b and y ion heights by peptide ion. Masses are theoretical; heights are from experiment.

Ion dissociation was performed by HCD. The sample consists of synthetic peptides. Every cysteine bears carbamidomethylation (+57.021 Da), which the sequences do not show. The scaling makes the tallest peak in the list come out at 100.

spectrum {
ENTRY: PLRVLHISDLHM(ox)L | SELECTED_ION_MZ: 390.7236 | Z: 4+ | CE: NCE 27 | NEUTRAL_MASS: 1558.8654
[132.102,12%] = y1
[184.126,2%] = b3^2
[211.144,2%] = b2
[239.490,8%] = b6^3
[279.137,12%] = y2
[290.202,3%] = b5^2
[306.196,20%] = b8^3
[344.538,10%] = b9^3
[358.732,100%] = b6^2
[366.173,7%] = y6^2
[367.245,4%] = b3
[415.274,12%] = b7^2
[416.196,12%] = y3
[427.919,33%] = b11^3
[450.583,3%] = y11^3
[458.790,8%] = b8^2
[466.314,3%] = b4
[476.931,6%] = b12^3
[488.278,11%] = y12^3
[516.303,88%] = b9^2
[529.280,8%] = y4
[572.846,40%] = b10^2
[579.398,31%] = b5
[641.375,5%] = b11^2
[644.307,13%] = y5
[716.457,16%] = b6
[731.339,19%] = y6
[1031.600,3%] = b9
[1144.684,2%] = b10
}

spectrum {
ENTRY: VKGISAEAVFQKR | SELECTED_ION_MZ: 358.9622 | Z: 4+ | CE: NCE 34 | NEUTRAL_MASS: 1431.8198
[175.119,32%] = y1
[228.171,7%] = b2
[285.192,4%] = b3
[289.674,32%] = y4^2
[303.214,21%] = y2
[339.208,22%] = y5^2
[374.727,18%] = y6^2
[398.276,1%] = b4
[431.272,40%] = y3
[439.248,7%] = y7^2
[474.767,3%] = y8^2
[485.308,3%] = b5
[518.283,1%] = y9^2
[556.345,3%] = b6
[578.341,100%] = y4
[677.409,24%] = y5
[748.446,18%] = y6
[877.489,4%] = y7
}

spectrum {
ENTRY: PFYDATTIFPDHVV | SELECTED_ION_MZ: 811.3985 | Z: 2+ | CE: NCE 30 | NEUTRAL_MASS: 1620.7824
[245.128,100%] = b2
[354.214,23%] = y3
[408.192,22%] = b3
[523.219,46%] = b4
[566.293,80%] = y5
[594.256,20%] = b5
[689.338,12%] = y12^2
[695.304,11%] = b6
[703.325,19%] = b12^2
[713.362,58%] = y6
[752.859,5%] = b13^2
[796.351,8%] = b7
[826.446,9%] = y7
[909.435,5%] = b8
[927.493,16%] = y8
[1028.541,23%] = y9
[1056.504,5%] = b9
[1099.578,14%] = y10
[1214.605,19%] = y11
[1268.583,3%] = b11
[1377.668,24%] = y12
[1524.737,7%] = y13
}

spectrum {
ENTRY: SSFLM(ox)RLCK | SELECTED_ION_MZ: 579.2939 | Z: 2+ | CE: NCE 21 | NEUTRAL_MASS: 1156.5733
[147.113,32%] = y1
[175.071,7%] = b2
[307.143,43%] = y2
[322.140,22%] = b3
[418.728,6%] = y6^2
[420.228,7%] = y3
[435.224,7%] = b4
[492.262,100%] = y7^2
[506.241,9%] = b8^2
[535.778,28%] = y8^2
[576.329,7%] = y4
[723.364,41%] = y5
[738.360,10%] = b6
[836.448,29%] = y6
[851.444,52%] = b7
[983.516,7%] = y7
[1011.475,44%] = b8
}

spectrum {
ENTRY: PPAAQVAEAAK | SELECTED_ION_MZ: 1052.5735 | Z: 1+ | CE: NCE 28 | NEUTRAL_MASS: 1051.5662
[266.150,14%] = b3
[337.187,26%] = b4
[418.230,7%] = y4
[465.246,44%] = b5
[489.267,19%] = y5
[564.314,80%] = b6
[588.335,25%] = y6
[635.351,56%] = b7
[716.394,14%] = y7
[764.394,100%] = b8
[787.431,18%] = y8
[835.431,98%] = b9
[858.468,20%] = y9
[906.468,88%] = b10
[955.521,34%] = y10
}

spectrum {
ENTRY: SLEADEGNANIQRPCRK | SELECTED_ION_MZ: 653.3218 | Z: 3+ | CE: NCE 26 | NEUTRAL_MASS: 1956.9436
[201.123,40%] = b2
[330.166,16%] = b3
[401.203,5%] = b4
[516.230,2%] = b5
[536.296,3%] = y8^2
[560.297,1%] = y4
[571.814,5%] = y9^2
[628.836,5%] = y10^2
[657.346,32%] = y11^2
[721.868,29%] = y12^2
[779.381,48%] = y13^2
[814.900,74%] = y14^2
[879.421,100%] = y15^2
}

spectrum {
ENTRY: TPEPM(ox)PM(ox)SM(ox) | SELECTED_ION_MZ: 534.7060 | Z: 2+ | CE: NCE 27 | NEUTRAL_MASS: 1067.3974
[166.053,88%] = y1
[199.108,16%] = b2
[253.085,91%] = y2
[328.150,27%] = b3
[400.121,5%] = y3
[497.173,89%] = y4
[572.238,100%] = b5
[669.291,5%] = b6
[741.262,21%] = y6
[816.327,59%] = b7
[903.359,30%] = b8
}

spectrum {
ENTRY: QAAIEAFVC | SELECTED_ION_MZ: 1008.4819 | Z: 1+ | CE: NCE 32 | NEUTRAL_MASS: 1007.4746
[179.048,38%] = y1
[200.103,71%] = b2
[271.140,100%] = b3
[278.117,49%] = y2
[384.224,29%] = b4
[425.185,11%] = y3
[513.267,25%] = b5
[584.304,32%] = b6
[731.372,23%] = b7
}

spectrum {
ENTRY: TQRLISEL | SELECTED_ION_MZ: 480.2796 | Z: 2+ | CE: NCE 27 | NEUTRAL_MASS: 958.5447
[132.102,61%] = y1
[230.114,9%] = b2
[250.153,3%] = b4^2
[261.145,7%] = y2
[306.695,5%] = b5^2
[348.177,16%] = y3
[350.211,9%] = b6^2
[386.215,13%] = b3
[414.732,10%] = b7^2
[461.261,1%] = y4
[499.299,26%] = b4
[612.383,96%] = b5
[699.415,58%] = b6
[730.446,24%] = y6
[828.457,100%] = b7
[858.504,4%] = y7
}

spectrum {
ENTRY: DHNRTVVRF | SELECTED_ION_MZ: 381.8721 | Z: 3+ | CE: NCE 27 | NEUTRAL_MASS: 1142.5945
[166.086,2%] = y1
[253.093,26%] = b2
[262.122,6%] = b4^2
[312.646,5%] = b5^2
[322.187,2%] = y2
[367.136,1%] = b3
[389.240,7%] = y6^2
[421.256,17%] = y3
[446.262,100%] = y7^2
[489.765,2%] = b8^2
[514.791,8%] = y8^2
[520.324,7%] = y4
[621.372,6%] = y5
}